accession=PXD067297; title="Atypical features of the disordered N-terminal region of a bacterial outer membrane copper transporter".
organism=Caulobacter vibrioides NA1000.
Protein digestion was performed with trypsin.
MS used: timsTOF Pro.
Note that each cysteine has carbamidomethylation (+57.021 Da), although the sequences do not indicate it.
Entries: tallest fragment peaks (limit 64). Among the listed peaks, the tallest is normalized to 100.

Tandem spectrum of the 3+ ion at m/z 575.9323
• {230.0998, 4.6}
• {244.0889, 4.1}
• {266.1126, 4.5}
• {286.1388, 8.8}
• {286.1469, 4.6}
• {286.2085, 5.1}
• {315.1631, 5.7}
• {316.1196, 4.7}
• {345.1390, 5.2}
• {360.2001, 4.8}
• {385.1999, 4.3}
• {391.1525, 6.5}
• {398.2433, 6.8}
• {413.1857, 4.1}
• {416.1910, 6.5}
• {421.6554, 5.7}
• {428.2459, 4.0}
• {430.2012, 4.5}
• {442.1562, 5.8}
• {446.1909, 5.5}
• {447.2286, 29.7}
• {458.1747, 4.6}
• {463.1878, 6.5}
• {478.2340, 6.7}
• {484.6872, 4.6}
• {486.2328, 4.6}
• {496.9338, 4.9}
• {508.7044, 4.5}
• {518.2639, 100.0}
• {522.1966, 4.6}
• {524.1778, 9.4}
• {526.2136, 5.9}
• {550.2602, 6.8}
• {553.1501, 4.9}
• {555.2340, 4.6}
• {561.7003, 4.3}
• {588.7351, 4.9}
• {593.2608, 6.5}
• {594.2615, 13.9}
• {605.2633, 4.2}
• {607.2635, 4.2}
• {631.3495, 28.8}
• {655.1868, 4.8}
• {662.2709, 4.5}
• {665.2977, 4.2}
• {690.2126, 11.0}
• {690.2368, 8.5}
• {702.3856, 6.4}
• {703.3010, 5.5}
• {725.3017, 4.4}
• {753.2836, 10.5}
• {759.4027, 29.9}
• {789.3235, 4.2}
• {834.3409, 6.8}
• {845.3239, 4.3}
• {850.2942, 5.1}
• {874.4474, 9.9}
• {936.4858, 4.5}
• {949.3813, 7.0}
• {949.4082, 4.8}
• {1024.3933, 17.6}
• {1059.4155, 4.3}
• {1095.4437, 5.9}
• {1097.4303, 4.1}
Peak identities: 360.2001 (y3+), 447.2286 (y4+), 518.2639 (y5+), 631.3495 (y6+), 702.3856 (y7+), 759.4027 (y8+), 874.4474 (y9+), 478.2340 (b4+), 593.2608 (b5+), 753.2836 (b6+), 1024.3933 (b9+), 1095.4437 (b10+), 430.2012 (y4-NH3+), 834.3409 (b7-H2O+), 949.3813 (b8-H2O+), 345.1390 (int(TQD))
Top candidate: FTTQDCVDGAIASANR [near certain]
Precursor mass error: -2.2 ppm; Matched intensity: 52%; Cleavages seen: 10 of 15; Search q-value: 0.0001; Protein's organism: Caulobacter vibrioides; Measured neutral mass: 1724.775 Da